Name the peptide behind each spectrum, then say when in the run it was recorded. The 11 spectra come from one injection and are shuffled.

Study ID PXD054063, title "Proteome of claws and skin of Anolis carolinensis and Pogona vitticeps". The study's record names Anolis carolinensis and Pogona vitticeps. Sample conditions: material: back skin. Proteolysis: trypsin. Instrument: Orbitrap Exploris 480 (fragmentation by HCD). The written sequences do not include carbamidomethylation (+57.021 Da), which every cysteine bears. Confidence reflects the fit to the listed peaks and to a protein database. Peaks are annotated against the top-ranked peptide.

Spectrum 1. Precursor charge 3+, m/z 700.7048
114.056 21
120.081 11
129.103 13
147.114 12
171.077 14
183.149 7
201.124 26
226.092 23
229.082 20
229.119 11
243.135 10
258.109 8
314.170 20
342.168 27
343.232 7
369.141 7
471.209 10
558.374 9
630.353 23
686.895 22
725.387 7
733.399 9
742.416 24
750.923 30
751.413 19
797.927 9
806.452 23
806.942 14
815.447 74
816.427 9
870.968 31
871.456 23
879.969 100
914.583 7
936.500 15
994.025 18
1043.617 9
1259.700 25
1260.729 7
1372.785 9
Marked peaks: b1 = 114.056, y1-H2O = 129.103, y1 = 147.114, y2-NH3 = 201.124, b2 = 229.082, DL internal = 229.119, LE internal = 243.135, EQ internal = 258.109, a3 = 314.170, b3 = 342.168, b4 = 471.209, y5 = 558.374, y11++ = 630.353, y12++ = 686.895, y13-NH3++ = 742.416, y13++ = 750.923, y14++ = 815.447, y15-H2O++ = 870.968, y15-NH3++ = 871.456, y15++ = 879.969, y8 = 914.583, y17++ = 994.025, y9 = 1043.617, y11 = 1259.700, y12 = 1372.785
Top hit: (ac)-ADLEEQLSEEEKVRIAAK - 99%
RT: 70.6 min

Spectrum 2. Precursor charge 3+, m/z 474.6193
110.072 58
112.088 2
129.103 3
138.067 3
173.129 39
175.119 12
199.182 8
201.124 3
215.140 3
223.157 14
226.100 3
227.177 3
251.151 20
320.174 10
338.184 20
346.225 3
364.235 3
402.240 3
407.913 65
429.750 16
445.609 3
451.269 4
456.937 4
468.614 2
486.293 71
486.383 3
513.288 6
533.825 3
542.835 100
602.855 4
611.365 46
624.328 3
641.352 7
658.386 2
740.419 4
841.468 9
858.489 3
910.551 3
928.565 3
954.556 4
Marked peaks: imm H = 110.072, imm R-NH3 = 112.088, a2 = 173.129, y1 = 175.119, LI-CO internal = 199.182, b2 = 201.124, IT internal = 215.140, LH-CO internal = 223.157, LI internal = 227.177, LH internal = 251.151, b3-H2O = 320.174, b3 = 338.184, LHL internal = 364.235, y10+++ = 407.913, y7++ = 429.750, y11+++ = 445.609, b4 = 451.269, precursor-H2O+++ = 468.614, y8++ = 486.293, y4-NH3 = 513.288, y9-H2O++ = 533.825, y9++ = 542.835, y10-NH3++ = 602.855, y10++ = 611.365, y5-NH3 = 641.352, y6-NH3 = 740.419, y7-NH3 = 841.468, y7 = 858.489, y8-NH3 = 954.556
Top hit: SLHLITVQAQRR - 99%
RT: 38.7 min

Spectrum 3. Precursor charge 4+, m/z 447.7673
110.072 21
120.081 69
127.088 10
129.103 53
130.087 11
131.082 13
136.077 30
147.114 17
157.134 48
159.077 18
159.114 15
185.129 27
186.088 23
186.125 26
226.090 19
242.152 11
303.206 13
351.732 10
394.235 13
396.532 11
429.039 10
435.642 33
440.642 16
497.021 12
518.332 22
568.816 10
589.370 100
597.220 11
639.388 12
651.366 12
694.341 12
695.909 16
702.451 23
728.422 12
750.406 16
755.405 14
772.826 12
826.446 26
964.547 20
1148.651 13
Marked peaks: imm F = 120.081, y1-H2O = 129.103, y1-NH3 = 130.087, AS-CO internal = 131.082, y1 = 147.114, a2 = 157.134, AS internal = 159.077, b2 = 185.129, AN internal = 186.088, KG internal = 186.125, y3 = 303.206, y7++ = 351.732, y5 = 518.332, y6 = 589.370, y13++ = 695.909, y7 = 702.451, y9 = 964.547
Top hit: IANVNKALDFIASKGVK - 99%
RT: 70.1 min

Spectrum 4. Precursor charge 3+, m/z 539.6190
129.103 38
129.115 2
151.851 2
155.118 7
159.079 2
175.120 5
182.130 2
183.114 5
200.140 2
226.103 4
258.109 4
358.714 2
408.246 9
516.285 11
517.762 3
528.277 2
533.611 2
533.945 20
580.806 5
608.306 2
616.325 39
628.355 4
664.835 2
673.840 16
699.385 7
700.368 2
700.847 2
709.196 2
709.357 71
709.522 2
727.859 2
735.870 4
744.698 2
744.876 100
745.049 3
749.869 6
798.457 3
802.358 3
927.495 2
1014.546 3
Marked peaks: imm R = 129.115, AS internal = 159.079, y1 = 175.120, b2-H2O = 182.130, b2-NH3 = 183.114, b2 = 200.140, AAD internal = 258.109, y6++ = 358.714, y7++ = 408.246, y9++ = 516.285, precursor-H2O+++ = 533.611, precursor-NH3+++ = 533.945, y10++ = 580.806, y11++ = 616.325, y5-NH3 = 628.355, y12-H2O++ = 664.835, y12++ = 673.840, y6-NH3 = 699.385, y13-NH3++ = 700.847, y13++ = 709.357, y14-H2O++ = 735.870, y14++ = 744.876, y7-NH3 = 798.457, b8 = 802.358, y8-NH3 = 927.495
Top hit: KAADAESEVASLNRR - 99%
RT: 29.1 min

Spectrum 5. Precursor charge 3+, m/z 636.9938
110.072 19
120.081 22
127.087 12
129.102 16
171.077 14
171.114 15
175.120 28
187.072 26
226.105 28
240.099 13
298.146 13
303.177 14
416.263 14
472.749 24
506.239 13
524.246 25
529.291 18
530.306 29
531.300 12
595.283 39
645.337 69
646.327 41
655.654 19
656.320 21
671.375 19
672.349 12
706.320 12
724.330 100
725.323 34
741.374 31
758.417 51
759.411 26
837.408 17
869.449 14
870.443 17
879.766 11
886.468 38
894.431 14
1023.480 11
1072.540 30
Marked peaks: imm H = 110.072, VA internal = 171.114, y1 = 175.120, AD internal = 187.072, b6++ = 298.146, y2 = 303.177, y3 = 416.263, b5-H2O = 506.239, b5 = 524.246, y4 = 530.306, b6 = 595.283, y5 = 645.337, b7-H2O = 706.320, b7 = 724.330, y6 = 758.417, b8 = 837.408, y7-NH3 = 869.449, y7 = 886.468, b9 = 894.431, b10 = 1023.480, y9 = 1072.540
Top hit: HADTVAELGEQIDNLQR - 90%
RT: 67.8 min

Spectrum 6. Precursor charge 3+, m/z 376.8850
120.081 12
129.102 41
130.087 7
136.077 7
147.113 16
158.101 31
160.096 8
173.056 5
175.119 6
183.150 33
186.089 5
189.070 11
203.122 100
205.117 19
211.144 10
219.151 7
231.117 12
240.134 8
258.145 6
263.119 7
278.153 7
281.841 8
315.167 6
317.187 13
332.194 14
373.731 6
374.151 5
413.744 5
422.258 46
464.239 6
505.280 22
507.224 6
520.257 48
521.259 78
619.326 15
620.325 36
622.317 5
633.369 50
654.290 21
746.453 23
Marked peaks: b2 = 173.056, y1 = 175.119, a3 = 258.145, y7+++ = 281.841, y5++ = 317.187, y6++ = 373.731, y7-NH3++ = 413.744, y7++ = 422.258, y5 = 633.369, y6 = 746.453
Top hit: DGIPLKQTTR - 99%
RT: 27.2 min

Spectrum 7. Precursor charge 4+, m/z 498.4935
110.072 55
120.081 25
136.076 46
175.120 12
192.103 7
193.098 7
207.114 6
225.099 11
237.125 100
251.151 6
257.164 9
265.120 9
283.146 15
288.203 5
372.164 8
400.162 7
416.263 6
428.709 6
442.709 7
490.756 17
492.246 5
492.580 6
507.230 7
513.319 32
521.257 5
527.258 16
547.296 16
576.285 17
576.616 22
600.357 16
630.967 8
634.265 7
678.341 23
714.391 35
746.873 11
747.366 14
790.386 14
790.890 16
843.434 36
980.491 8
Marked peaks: imm H = 110.072, imm F = 120.081, imm Y = 136.076, y1 = 175.120, SH internal = 225.099, a2 = 237.125, LH internal = 251.151, y4++ = 257.164, b2 = 265.120, y2 = 288.203, HFD internal = 400.162, y3 = 416.263, y8++ = 490.756, y4 = 513.319, y13+++ = 527.258, y9++ = 547.296, y14+++ = 576.285, y14+++ iso1 = 576.616, y5 = 600.357, y11++ = 678.341, y6 = 714.391, y12++ = 746.873, y13++ = 790.386, y13++ iso1 = 790.890, y7 = 843.434, y8 = 980.491
Top hit: TYFSHFDLHENSPQIR - 99%
RT: 55.0 min

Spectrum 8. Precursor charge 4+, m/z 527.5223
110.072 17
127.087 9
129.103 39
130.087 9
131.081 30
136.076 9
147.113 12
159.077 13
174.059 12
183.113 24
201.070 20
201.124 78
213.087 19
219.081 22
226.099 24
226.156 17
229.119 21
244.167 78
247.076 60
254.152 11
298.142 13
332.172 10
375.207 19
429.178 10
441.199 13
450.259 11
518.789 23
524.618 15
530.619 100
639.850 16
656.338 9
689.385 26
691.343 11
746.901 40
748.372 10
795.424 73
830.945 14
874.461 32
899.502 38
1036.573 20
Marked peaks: imm H = 110.072, y1-H2O = 129.103, y1-NH3 = 130.087, SA-CO internal = 131.081, y1 = 147.113, SA internal = 159.077, IS-H2O internal = 183.113, IS internal = 201.124, PD internal = 213.087, a2 = 219.081, y2-H2O = 226.156, DI internal = 229.119, y2 = 244.167, b2 = 247.076, y3 = 375.207, b4-H2O = 429.178, PDVE internal = 441.199, y8++ = 450.259, y9++ = 518.789, y14+++ = 530.619, y11++ = 639.850, y12++ = 689.385, PDVELH internal = 691.343, y13++ = 746.901, y14++ = 795.424, y15++ = 830.945, y16++ = 874.461, y8 = 899.502, y9 = 1036.573
Top hit: MDISAPDVELHGPELKMPK - 99%
RT: 69.3 min

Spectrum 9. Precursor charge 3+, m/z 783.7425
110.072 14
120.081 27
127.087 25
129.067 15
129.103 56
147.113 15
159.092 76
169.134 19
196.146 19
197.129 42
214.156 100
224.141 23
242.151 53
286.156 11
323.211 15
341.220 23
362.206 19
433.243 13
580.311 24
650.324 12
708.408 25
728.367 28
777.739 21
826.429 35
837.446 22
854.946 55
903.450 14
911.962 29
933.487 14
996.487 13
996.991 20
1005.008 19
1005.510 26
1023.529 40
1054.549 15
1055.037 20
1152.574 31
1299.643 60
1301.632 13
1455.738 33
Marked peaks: imm F = 120.081, AG internal = 129.067, y1-H2O = 129.103, y1 = 147.113, imm W = 159.092, PV-CO internal = 169.134, PV internal = 197.129, a2 = 214.156, b2-H2O = 224.141, b2 = 242.151, VW internal = 286.156, b3-H2O = 323.211, b3 = 341.220, y4 = 362.206, y5 = 433.243, y6 = 580.311, y11++ = 650.324, y7 = 708.408, y13++ = 728.367, precursor-H2O+++ = 777.739, y15++ = 826.429, y8 = 837.446, y16++ = 854.946, y17-NH3++ = 903.450, y17++ = 911.962, b9-H2O = 933.487, y18-NH3++ = 996.487, y18-NH3++ iso1 = 996.991, y18++ = 1005.008, y9-H2O = 1005.510, y9 = 1023.529, y19++ = 1054.549, y10 = 1152.574, y11 = 1299.643, y13 = 1455.738
Top hit: QIVWNGPVGVFEWEKFAGGTK - 99%
RT: 95.8 min

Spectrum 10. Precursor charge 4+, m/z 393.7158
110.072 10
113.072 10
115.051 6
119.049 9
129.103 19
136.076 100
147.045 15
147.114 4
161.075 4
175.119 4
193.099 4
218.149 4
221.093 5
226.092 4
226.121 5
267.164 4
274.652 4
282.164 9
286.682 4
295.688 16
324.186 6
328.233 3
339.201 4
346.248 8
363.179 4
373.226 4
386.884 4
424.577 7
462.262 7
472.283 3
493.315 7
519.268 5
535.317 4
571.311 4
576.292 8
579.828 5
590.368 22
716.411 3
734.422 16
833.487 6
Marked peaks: imm H = 110.072, GG internal = 115.051, y1-H2O = 129.103, imm Y = 136.076, y1 = 147.114, a2 = 193.099, y2 = 218.149, b2 = 221.093, PQ internal = 226.121, y5++ = 295.688, y3-H2O = 328.233, y6++ = 339.201, y3 = 346.248, PQH internal = 363.179, PFK internal = 373.226, y4 = 493.315, y10++ = 535.317, y5 = 590.368, y7-H2O = 716.411, y7 = 734.422, y8 = 833.487
Top hit: YGGPQHVVGSPFKAK - 99%
RT: 32.2 min

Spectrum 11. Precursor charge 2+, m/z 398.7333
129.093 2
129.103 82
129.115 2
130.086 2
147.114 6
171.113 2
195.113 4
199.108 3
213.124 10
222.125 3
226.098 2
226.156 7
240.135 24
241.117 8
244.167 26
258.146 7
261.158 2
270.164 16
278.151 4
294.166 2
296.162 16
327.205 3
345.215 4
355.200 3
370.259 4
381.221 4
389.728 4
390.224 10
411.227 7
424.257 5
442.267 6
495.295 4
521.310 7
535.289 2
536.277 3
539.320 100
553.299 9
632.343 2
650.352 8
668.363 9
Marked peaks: y1-H2O = 129.103, y1-NH3 = 130.086, y1 = 147.114, PT-CO internal = 171.113, PP internal = 195.113, PT internal = 199.108, y4-NH3++ = 213.124, y2-H2O = 226.156, b2-H2O = 240.135, b2-NH3 = 241.117, y2 = 244.167, b2 = 258.146, y5-H2O++ = 261.158, y5++ = 270.164, PPT-H2O internal = 278.151, PPT internal = 296.162, a3 = 327.205, y3 = 345.215, b3 = 355.200, precursor-H2O++ = 389.728, precursor-NH3++ = 390.224, y4-H2O = 424.257, y4 = 442.267, y5-H2O = 521.310, b5-H2O = 535.289, b5-NH3 = 536.277, y5 = 539.320, b5 = 553.299, b6-H2O = 632.343, b6 = 650.352, y6 = 668.363
Top hit: KEPPTPK - 99%
RT: 18.1 min